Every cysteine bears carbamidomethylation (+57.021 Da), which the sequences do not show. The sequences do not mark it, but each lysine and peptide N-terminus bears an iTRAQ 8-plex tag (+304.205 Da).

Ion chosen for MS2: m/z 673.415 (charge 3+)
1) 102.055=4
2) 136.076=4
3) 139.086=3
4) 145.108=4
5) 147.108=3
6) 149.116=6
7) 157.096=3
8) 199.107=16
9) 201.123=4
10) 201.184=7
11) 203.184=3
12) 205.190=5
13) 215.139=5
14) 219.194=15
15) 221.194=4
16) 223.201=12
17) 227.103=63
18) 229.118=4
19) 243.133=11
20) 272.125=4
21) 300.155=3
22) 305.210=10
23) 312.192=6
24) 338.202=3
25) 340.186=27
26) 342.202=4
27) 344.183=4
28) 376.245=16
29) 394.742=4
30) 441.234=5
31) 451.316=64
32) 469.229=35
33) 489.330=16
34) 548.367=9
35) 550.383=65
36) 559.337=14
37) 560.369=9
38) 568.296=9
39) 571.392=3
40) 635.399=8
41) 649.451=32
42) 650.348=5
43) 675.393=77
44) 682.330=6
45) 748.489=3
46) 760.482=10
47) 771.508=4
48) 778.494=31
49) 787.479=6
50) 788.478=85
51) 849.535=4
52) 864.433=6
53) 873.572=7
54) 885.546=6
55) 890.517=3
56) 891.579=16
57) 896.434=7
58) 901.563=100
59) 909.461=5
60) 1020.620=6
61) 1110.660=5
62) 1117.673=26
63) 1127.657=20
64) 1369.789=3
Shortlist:
  AIADLLPEIEVVK (secure)
Backbone bonds with an ion: 12 of 12
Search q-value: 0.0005
Protein match: Mg-protoporphyrin IX chelatase (chlI, A0A6B9XTZ5)
Protein's organism: Phaeodactylum tricornutum
Measured neutral mass: 2017.223 Da
Order taken from the database: none
Assignments:
1) 102.055=4 [immonium E]
2) 136.076=4 [?]
3) 139.086=3 [?]
4) 145.108=4 [?]
5) 147.108=3 [?]
6) 149.116=6 [?]
7) 157.096=3 [?]
8) 199.107=16 [internal-PE-CO]
9) 201.123=4 [internal-DL-CO]
10) 201.184=7 [?]
11) 203.184=3 [?]
12) 205.190=5 [?]
13) 215.139=5 [internal-EI-CO]
14) 219.194=15 [?]
15) 221.194=4 [?]
16) 223.201=12 [?]
17) 227.103=63 [internal-PE]
18) 229.118=4 [internal-DL]
19) 243.133=11 [internal-EI]
20) 272.125=4 [?]
21) 300.155=3 [internal-IAD]
22) 305.210=10 [tag ion]
23) 312.192=6 [?]
24) 338.202=3 [?]
25) 340.186=27 [internal-LPE]
26) 342.202=4 [internal-DLL]
27) 344.183=4 [?]
28) 376.245=16 [b1]
29) 394.742=4 [?]
30) 441.234=5 [?]
31) 451.316=64 [y1]
32) 469.229=35 [internal-PEIE]
33) 489.330=16 [b2]
34) 548.367=9 [?]
35) 550.383=65 [y2]
36) 559.337=14 [y7²⁺]
37) 560.369=9 [b3]
38) 568.296=9 [internal-PEIEV]
39) 571.392=3 [?]
40) 635.399=8 [?]
41) 649.451=32 [y3]
42) 650.348=5 [?]
43) 675.393=77 [b4]
44) 682.330=6 [?]
45) 748.489=3 [?]
46) 760.482=10 [y4-H2O]
47) 771.508=4 [?]
48) 778.494=31 [y4]
49) 787.479=6 [?]
50) 788.478=85 [b5]
51) 849.535=4 [?]
52) 864.433=6 [?]
53) 873.572=7 [y5-H2O]
54) 885.546=6 [?]
55) 890.517=3 [?]
56) 891.579=16 [y5]
57) 896.434=7 [?]
58) 901.563=100 [b6]
59) 909.461=5 [?]
60) 1020.620=6 [y6]
61) 1110.660=5 [?]
62) 1117.673=26 [y7]
63) 1127.657=20 [b8]
64) 1369.789=3 [b10]

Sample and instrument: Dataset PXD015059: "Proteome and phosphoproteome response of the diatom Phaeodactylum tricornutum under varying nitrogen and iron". The biological material was derived from Phaeodactylum tricornutum. Sample details: material: cells. Digestion: trypsin. The measurements were made on LTQ Orbitrap Velos.